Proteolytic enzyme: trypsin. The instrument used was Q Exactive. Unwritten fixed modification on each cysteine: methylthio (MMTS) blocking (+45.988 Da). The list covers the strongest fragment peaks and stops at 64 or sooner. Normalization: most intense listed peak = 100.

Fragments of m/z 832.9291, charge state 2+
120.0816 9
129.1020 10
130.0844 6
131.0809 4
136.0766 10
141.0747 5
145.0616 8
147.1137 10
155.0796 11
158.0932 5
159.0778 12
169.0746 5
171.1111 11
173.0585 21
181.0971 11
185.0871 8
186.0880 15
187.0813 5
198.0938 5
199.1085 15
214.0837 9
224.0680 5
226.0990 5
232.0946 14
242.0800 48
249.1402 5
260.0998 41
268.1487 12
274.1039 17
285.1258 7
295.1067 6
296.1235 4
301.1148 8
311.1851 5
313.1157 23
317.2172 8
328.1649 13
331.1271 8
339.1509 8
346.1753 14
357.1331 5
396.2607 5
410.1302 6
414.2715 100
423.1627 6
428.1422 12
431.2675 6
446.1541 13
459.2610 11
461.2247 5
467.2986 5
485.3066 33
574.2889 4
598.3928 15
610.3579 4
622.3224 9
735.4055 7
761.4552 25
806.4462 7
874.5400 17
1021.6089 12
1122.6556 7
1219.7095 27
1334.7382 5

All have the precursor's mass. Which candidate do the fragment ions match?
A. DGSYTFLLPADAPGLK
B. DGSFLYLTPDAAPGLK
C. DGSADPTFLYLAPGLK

Best fit: C
b and y ions matched in the spectrum: 5 for A, 5 for B and 15 for C.

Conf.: high
Fragment annotation:
* 147.1137 = y1
* 317.2172 = y3
* 414.2715 = y4
* 485.3066 = y5
* 598.3928 = y6
* 761.4552 = y7
* 874.5400 = y8
* 1021.6089 = y9
* 1122.6556 = y10
* 1219.7095 = y11
* 610.3579 = y11++
* 1334.7382 = y12
* 173.0585 = b2
* 331.1271 = b4
* 446.1541 = b5
* 129.1020 = y1-H2O
* 130.0844 = y1-NH3
* 396.2607 = y4-H2O
* 242.0800 = b3-H2O
* 313.1157 = b4-H2O
* 428.1422 = b5-H2O
* 145.0616 = a2
* 232.0946 = a3
* 131.0809 = int SA-CO
* 159.0778 = int SA
* 171.1111 = int GL
* 181.0971 = int PT-H2O
* 199.1085 = int PT
* 274.1039 = int SAD
* 328.1649 = int PTF-H2O
* 346.1753 = int PTF
* 459.2610 = int PTFL
* 622.3224 = int PTFLY
* 735.4055 = int PTFLYL
* 120.0816 = Imm-F
* 136.0766 = Imm-Y